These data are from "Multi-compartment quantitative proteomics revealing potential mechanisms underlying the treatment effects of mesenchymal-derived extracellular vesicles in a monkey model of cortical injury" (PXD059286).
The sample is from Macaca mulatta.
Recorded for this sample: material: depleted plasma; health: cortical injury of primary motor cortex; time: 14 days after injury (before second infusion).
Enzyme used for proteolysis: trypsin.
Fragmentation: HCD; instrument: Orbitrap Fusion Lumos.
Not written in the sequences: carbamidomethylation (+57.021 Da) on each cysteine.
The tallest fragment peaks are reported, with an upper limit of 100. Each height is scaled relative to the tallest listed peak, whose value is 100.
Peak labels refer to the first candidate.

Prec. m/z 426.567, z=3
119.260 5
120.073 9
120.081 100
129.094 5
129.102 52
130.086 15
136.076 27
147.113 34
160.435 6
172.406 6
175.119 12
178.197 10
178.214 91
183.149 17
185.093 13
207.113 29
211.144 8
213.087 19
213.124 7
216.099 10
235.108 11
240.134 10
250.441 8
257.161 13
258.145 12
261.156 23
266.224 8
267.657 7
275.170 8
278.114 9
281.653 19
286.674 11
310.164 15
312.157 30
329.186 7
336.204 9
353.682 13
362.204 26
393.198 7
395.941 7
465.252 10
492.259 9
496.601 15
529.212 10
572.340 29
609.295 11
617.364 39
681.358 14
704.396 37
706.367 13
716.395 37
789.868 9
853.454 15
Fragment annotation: 129.102 = y1-H2O | 130.086 = y1-NH3 | 147.113 = y1 | 185.093 = a2 | 213.087 = b2 | 257.161 = y2-H2O | 258.145 = y2-NH3 | 275.170 = y2 | 281.653 = b5^2 | 286.674 = y5^2 | 310.164 = b6^2 | 312.157 = b3 | 353.682 = b7^2 | 362.204 = y3 | 393.198 = b8-H2O^2 | 572.340 = y5 | 716.395 = y7 | 853.454 = y8
Hits:
  PDVIHGSPISQK [near certain, 99%]
Modifications: none
Neutral mass: 1276.679 Da